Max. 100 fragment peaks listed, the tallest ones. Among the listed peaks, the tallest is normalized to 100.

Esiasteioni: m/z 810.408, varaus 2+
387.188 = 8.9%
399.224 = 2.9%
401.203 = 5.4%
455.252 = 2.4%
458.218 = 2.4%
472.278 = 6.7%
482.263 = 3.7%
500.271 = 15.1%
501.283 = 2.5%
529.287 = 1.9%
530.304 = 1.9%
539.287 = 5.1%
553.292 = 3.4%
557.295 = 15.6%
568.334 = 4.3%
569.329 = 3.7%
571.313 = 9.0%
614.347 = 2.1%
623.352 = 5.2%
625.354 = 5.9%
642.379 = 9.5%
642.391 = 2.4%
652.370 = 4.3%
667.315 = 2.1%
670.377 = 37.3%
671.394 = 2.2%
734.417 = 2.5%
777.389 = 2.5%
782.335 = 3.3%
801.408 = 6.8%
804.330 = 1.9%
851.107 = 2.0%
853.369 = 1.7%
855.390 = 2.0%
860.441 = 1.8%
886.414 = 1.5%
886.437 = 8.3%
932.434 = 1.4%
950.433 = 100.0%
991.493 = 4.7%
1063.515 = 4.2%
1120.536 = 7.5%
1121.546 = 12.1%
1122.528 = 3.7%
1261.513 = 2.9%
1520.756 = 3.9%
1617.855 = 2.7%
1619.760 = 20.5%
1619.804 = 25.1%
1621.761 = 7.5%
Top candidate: VATDLGIPADLM(ox)MEK, probability 55%; VATDLGIPADLMM(ox)EK, probability 45%
Precursor neutral mass: 1618.801 Da
Peak labels, assuming the first:
b4: 387.188
internal DLGI: 399.224
internal ATDL: 401.203
a5: 472.278
b5-H2O: 482.263
b5: 500.271
b6-H2O: 539.287
b6: 557.295
a7: 642.379
b7-H2O: 652.370
y5: 667.315
b7: 670.377
y6: 782.335
precursor-H2O^2+: 801.408
y7: 853.369
y8-CH4SO: 886.437
y8: 950.433
y9: 1063.515
y10: 1120.536
precursor: 1619.804

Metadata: Digest: trypsin. Instrument: timsTOF HT.